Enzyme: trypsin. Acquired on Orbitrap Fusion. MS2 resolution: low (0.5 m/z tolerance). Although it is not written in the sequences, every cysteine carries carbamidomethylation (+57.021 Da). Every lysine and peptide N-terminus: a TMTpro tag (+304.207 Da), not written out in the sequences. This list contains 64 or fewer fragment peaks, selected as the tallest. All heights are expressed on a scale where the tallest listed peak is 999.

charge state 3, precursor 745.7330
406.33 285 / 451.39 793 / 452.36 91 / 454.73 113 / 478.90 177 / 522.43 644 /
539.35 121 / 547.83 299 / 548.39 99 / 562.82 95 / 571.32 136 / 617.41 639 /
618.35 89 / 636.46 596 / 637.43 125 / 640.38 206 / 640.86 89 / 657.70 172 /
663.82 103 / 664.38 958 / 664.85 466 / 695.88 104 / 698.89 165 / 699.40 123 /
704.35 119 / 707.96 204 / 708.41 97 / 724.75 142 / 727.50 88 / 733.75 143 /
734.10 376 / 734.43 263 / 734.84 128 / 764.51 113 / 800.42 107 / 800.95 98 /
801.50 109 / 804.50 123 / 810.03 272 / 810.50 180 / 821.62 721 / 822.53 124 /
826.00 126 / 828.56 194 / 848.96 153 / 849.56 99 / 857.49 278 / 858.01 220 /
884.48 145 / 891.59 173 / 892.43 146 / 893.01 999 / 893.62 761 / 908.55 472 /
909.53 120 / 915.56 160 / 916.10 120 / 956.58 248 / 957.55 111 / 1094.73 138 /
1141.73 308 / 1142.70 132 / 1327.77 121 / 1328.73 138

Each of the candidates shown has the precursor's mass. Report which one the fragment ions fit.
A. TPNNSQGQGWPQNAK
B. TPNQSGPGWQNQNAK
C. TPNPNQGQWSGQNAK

The answer is C.

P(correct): 0.99
Labelled peaks:
406.33  b1
451.39  y1
452.36  y1 M+1
522.43  y2
547.83  y7++
571.32  b8++
617.41  b3
618.35  b3 M+1
636.46  y3
637.43  y3 M+1
640.38  y9++
664.38  b9++
698.89  b10-H2O++
704.35  y10++
707.96  b10++
727.50  b11-H2O++
764.51  y4
800.42  b12++
804.50  y5-NH3
810.03  y12++
821.62  y5
822.53  y5 M+1
828.56  b5
857.49  b13++
891.59  y6-NH3
893.01  b14++
908.55  y6
909.53  y6 M+1
915.56  y14++
956.58  b6
957.55  b6 M+1
1094.73  y7
1141.73  b8
1142.70  b8 M+1
1327.77  b9